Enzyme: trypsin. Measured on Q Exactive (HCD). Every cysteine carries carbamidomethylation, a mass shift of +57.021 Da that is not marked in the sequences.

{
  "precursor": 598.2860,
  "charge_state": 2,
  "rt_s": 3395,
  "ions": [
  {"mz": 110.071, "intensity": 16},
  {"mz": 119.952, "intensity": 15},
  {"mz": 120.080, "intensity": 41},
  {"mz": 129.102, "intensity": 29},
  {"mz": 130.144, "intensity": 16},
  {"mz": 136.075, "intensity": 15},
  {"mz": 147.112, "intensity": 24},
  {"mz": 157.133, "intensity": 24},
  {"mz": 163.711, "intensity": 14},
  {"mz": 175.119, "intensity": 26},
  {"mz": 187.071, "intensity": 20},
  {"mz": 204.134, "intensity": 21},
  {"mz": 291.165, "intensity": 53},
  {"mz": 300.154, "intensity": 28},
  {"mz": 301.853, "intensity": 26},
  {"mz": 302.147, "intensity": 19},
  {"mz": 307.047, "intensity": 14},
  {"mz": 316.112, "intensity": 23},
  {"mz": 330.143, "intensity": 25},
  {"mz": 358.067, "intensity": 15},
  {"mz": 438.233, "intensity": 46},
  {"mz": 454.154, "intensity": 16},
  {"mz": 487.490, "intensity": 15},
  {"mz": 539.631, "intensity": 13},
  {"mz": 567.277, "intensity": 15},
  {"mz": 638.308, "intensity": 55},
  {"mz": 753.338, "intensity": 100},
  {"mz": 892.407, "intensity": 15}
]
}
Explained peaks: 147.11: y1 +K, 204.13: y2 +G, 291.17: y3 +S, 438.23: y4 +F, 567.28: y5 +E, 638.31: y6 +A, 753.34: y7 +D, 330.14: b3 +(-17.03)-QFA, 129.10: y1-H2O, 302.15: a3, 187.07: int. DA, 300.15: int. ALD, 316.11: int. DAE, 120.08: imm(F)
Peptide: (-17.03)-QFALDAEFSGK
Estimated probability: 0.99
Mods: cyclisation to pyroglutamate on the N-terminus
Molecular formula: C55H78N12O18
Precursor mass error: +1.5 ppm
Share of listed intensity explained: 68%
Bonds covered: 8 of 10
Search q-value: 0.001
Order not fixed by the main ion series: Q1-A3